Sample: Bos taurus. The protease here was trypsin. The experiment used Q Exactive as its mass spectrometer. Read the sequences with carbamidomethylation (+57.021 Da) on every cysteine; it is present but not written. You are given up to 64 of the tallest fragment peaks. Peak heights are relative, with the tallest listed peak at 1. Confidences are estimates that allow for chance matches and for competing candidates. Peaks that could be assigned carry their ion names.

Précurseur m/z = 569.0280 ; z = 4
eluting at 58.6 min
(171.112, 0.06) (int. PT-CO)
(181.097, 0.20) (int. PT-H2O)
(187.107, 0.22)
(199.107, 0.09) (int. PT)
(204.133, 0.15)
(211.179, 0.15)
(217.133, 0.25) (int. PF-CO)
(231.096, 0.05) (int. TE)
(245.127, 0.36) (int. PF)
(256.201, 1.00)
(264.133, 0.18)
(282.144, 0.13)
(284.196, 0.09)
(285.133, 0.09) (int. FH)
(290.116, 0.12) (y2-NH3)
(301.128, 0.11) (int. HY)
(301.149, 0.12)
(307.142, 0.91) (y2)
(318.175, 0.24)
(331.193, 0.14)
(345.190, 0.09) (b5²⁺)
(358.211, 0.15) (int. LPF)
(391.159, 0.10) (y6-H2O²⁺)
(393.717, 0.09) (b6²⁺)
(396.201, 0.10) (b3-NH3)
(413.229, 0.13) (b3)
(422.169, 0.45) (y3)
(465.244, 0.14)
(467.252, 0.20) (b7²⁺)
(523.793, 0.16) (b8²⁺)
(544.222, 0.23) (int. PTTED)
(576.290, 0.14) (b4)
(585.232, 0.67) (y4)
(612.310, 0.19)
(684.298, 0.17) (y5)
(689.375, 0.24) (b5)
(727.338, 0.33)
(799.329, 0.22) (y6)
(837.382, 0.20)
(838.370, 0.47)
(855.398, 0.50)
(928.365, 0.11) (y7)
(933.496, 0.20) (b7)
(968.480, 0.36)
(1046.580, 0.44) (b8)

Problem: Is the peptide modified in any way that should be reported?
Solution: None.

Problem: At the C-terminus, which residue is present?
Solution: K = lysine.

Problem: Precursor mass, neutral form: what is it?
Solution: 2272.083 Da, where the mass equals 4 times (m/z − 1.00728).

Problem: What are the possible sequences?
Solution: KFHYLPFLPTTEDVYDCK
Estimated confidence: high, 99%

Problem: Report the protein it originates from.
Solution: Major histocompatibility complex, class II, DR alpha (BOLA-DRA, F6QPB9), residues 189 to 206 (other genes whose proteins hold it: 1).